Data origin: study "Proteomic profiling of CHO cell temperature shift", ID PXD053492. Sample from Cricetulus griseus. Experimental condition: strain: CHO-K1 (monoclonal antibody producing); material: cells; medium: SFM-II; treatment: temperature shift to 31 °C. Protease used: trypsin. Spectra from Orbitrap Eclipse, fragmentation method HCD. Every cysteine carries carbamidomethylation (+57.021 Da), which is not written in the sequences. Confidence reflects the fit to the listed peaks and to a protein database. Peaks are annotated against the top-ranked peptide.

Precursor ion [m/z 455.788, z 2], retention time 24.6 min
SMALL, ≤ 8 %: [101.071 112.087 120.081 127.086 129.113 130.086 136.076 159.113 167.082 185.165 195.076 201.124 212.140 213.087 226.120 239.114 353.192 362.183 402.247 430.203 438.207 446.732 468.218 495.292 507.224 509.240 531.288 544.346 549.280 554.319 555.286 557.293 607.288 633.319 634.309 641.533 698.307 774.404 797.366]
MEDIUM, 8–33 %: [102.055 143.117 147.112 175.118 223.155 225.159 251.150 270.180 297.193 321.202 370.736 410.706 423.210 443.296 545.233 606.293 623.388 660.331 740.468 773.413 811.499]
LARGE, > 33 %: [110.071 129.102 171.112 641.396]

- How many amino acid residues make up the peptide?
  Residues: 9.

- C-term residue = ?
  Lysine (K).

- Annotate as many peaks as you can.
  - y1 +K, 147.112
- y4 +PAK, 443.296
- y5 +T, 544.346
- y6 +P, 641.396
- y6(2+), 321.202
- y7 +V, 740.468
- y7(2+), 370.736
- y8 +A, 811.499
- b2 +VA, 171.112
- b3 +V, 270.180
- y1-H2O, 129.102
- y1-NH3, 130.086
- y6-H2O, 623.388
- a2, 143.117
- PAK internal, 297.193
- PTPAK internal, 495.292

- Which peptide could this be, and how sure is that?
  VAVPTPAKK - 0.99

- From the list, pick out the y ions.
  y1, y4, y5, y6, y7 and y8.

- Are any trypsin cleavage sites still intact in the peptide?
  After K8; 1 in total.

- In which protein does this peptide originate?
  Nucleolin (Ncl, A0A8C2QPD9), residues 72 to 80; number of other genes with the same peptide: 4.

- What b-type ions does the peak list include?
  b2 and b3.